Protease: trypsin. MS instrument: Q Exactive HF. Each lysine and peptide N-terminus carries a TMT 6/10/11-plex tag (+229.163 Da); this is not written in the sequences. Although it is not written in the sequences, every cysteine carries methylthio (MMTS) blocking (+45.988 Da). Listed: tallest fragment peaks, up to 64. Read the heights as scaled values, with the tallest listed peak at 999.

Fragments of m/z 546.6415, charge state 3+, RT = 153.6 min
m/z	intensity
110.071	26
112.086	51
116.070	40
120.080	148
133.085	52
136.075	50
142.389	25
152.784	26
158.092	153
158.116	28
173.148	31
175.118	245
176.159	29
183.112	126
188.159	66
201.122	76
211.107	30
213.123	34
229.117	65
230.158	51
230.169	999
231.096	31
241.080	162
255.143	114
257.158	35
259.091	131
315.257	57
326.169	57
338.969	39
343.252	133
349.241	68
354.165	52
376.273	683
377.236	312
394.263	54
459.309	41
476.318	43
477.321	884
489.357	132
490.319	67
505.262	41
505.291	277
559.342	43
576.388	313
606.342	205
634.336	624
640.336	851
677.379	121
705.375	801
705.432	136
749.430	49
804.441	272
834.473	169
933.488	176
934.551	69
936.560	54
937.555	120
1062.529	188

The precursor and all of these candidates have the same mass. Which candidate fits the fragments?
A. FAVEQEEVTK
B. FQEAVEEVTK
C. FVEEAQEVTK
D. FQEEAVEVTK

B
b and y ions matched in the spectrum: 9 for A, 12 for B, 7 for C and 9 for D.

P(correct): 99%
Annotation:
| m/z | ion |
|---|---|
| 120.080 | imm F |
| 183.112 | internal VT-H2O |
| 201.122 | internal VT |
| 211.107 | internal VE-H2O |
| 229.117 | internal VE |
| 230.158 | y2-H2O++ |
| 230.169 | intact tag |
| 231.096 | internal EE-CO |
| 241.080 | internal EE-H2O |
| 259.091 | internal EE |
| 349.241 | a1 |
| 376.273 | y1 |
| 377.236 | b1 |
| 459.309 | y2-H2O |
| 477.321 | y2 |
| 505.291 | b2 |
| 576.388 | y3 |
| 606.342 | a3 |
| 634.336 | b3 |
| 677.379 | a4 |
| 705.375 | b4 |
| 705.432 | y4 |
| 804.441 | b5 |
| 834.473 | y5 |
| 933.488 | b6 |
| 1062.529 | b7 |